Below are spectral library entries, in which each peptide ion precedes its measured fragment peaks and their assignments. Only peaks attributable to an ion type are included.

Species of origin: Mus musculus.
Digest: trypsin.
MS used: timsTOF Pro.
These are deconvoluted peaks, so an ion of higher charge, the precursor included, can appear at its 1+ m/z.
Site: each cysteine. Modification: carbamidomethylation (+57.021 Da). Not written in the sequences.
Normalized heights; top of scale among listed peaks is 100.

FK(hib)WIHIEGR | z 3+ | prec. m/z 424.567
[
(306.166,4) [y(5)²⁺]
(334.210,3) [a(2)]
(344.194,2) [b(2)-H2O]
(361.181,9) [y(3)]
(373.225,1) [int K(hib)W-CO]
(401.219,1) [int K(hib)W]
(447.233,3) [y(7)-NH3²⁺]
(474.265,23) [y(4)]
(514.302,2) [int K(hib)WI]
(548.287,9) [b(3)]
(594.301,2) [y(5)-NH3]
(611.324,28) [y(5)]
(651.363,2) [int K(hib)WIH]
(661.366,3) [b(4)]
(724.405,13) [y(6)]
(770.437,1) [a(5)]
(798.432,7) [b(5)]
(910.486,31) [y(7)]
(1040.567,2) [b(7)]
(1106.608,12) [y(8)-H2O]
(1124.619,60) [y(8)]
(1271.686,100) [precursor]
]
Confidence in the match: fairly confident, 85%